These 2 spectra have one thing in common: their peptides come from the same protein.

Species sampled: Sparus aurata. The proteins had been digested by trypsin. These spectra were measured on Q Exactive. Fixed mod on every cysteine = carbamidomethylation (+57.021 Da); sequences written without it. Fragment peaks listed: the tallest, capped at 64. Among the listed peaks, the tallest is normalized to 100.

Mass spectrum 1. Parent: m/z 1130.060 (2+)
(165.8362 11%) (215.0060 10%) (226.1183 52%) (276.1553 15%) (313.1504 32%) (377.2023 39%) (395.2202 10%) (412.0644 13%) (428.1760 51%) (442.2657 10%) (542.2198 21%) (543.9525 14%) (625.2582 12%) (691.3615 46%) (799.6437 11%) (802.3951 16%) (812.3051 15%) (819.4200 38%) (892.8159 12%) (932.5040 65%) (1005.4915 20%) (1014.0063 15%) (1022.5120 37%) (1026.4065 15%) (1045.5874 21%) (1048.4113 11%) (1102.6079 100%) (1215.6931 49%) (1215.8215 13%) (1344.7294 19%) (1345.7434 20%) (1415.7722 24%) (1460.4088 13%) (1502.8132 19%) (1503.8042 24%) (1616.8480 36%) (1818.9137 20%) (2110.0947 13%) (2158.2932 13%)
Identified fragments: 276.1553 is y2 | 377.2023 is y3 | 691.3615 is y6 | 819.4200 is y7 | 932.5040 is y8 | 1045.5874 is y9 | 1102.6079 is y10 | 1215.6931 is y11 | 1344.7294 is y12 | 1415.7722 is y13 | 1502.8132 is y14 | 1616.8480 is y15 | 1818.9137 is y17 | 1022.5120 is y19++ | 313.1504 is b3 | 802.3951 is y7-NH3 | 1014.0063 is y19-NH3++ | 625.2582 is b6-H2O | 1026.4065 is b10-H2O | 226.1183 is PQ internal | 428.1760 is PQSD internal | 542.2198 is PQSDN internal | 1345.7434 is y12 13C | 1503.8042 is y14 13C
Hits: {"NTPQSDNSAELGLLQNSLTEK": 0.99}

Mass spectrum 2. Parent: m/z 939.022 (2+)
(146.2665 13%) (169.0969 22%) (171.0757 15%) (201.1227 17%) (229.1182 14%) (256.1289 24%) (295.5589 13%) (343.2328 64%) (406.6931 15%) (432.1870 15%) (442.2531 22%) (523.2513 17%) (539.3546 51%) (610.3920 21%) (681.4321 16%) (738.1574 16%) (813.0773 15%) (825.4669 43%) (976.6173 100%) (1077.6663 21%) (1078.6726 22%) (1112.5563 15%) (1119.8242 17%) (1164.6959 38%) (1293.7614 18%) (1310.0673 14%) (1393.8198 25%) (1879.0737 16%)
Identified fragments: 343.2328 is y3 | 539.3546 is y5 | 610.3920 is y6 | 681.4321 is y7 | 976.6173 is y10 | 1077.6663 is y11 | 1164.6959 is y12 | 229.1182 is b2 | 201.1227 is a2 | 169.0969 is PA internal | 256.1289 is PAS internal | 1078.6726 is y11 13C
Hits: {"VEPASTQSTPVVAAPVPVK": 0.99}

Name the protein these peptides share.
Ribosome binding protein 1a (RRBP1, A0A671YV38).

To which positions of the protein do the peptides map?
VEPASTQSTPVVAAPVPVK (166-184), NTPQSDNSAELGLLQNSLTEK (710-730).

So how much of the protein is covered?
Coverage = 40/1092 residues = 4%.